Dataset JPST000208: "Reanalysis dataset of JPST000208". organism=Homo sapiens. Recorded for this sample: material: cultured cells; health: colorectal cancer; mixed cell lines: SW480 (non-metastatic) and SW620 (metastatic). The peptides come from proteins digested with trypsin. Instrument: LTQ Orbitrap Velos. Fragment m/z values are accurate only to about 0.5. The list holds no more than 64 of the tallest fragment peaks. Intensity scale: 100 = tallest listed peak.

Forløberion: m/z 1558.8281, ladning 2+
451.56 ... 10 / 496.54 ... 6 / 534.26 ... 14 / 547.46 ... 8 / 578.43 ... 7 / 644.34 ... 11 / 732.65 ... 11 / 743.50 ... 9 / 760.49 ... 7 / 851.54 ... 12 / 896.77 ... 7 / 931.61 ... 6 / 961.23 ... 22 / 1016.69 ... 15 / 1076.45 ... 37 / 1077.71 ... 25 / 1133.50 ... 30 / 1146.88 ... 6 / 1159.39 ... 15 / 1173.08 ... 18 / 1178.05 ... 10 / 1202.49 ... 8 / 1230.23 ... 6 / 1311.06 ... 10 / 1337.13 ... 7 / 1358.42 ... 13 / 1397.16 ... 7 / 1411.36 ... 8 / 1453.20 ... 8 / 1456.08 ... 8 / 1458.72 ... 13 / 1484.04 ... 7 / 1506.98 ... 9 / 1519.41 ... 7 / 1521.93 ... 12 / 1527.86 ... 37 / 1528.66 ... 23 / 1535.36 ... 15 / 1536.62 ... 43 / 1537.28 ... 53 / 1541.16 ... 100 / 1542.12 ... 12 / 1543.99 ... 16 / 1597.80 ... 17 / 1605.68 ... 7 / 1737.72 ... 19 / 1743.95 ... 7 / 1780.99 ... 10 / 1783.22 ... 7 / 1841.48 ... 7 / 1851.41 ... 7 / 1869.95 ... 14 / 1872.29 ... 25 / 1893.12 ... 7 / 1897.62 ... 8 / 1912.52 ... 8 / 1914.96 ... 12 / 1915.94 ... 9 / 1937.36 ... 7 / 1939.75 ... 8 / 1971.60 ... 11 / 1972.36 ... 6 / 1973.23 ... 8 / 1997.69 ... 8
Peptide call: [Gln->pyro-Glu]-QRHELLLGAGSGPGAGQQQATPGALLQAGPPR - 90%
Chemical formula: C134H218N44O42 | Precursor mass error: +4.5 ppm | Intensity explained: 17% | Cleavages seen: 6 of 31 | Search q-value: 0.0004 | Residues the ladder does not order: Q1-E4, L7-G12, P13-A20, P22-A24, L25-R32
Peak assignments: 534.26: b_4 | 743.50: b_6-17 | 760.49: b_6 | 851.54: y_8 | 1076.45: y_11 | 1133.50: b_24(2+) | 1202.49: b_12 | 1743.95: y_18-17 | 1914.96: y_20 | 1915.94: y_20 iso1 | 1939.75: b_20